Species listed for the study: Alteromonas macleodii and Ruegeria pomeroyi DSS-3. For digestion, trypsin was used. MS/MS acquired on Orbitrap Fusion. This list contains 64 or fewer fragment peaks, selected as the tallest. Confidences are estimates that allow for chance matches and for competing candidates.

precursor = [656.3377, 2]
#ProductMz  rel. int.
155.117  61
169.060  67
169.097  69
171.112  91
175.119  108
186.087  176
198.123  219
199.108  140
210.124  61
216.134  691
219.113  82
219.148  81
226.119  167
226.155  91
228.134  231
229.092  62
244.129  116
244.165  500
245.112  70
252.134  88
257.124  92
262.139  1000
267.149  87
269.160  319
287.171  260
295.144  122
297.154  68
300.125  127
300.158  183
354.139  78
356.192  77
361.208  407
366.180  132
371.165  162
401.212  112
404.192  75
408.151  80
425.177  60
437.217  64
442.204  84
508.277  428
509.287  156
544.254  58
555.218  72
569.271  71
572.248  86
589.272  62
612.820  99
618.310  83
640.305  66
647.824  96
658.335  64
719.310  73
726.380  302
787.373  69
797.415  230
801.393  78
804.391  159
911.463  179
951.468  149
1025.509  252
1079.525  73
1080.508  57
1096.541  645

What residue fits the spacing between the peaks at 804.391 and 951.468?
It works out to 147.077, which fits phenylalanine (F) (residue mass 147.068).

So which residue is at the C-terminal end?
Lysine, K.

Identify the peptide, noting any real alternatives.
1. SKANNAAFFVDK (prob. 0.99)

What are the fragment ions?
186.087 int(AN); 198.123 b2-H2O; 199.108 b2-NH3; 216.134 b2; 219.113 int(AF); 229.092 int(NN); 244.129 y2-H2O; 245.112 y2-NH3; 257.124 int(NAA); 262.139 y2; 267.149 int(FF-CO); 269.160 b3-H2O; 287.171 b3; 295.144 int(FF); 361.208 y3; 366.180 int(AFF); 371.165 int(ANNA); 401.212 b4; 404.192 int(NAAF); 437.217 int(AAFF); 508.277 y4; 569.271 b6-NH3; 612.820 y11++; 640.305 b7-NH3; 647.824 precursor-NH3++; 726.380 y6; 787.373 b8-NH3; 797.415 y7; 804.391 b8; 911.463 y8; 951.468 b9; 1025.509 y9; 1096.541 y10

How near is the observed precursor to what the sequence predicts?
Theoretical m/z = 656.3382, thus error = -0.8 ppm.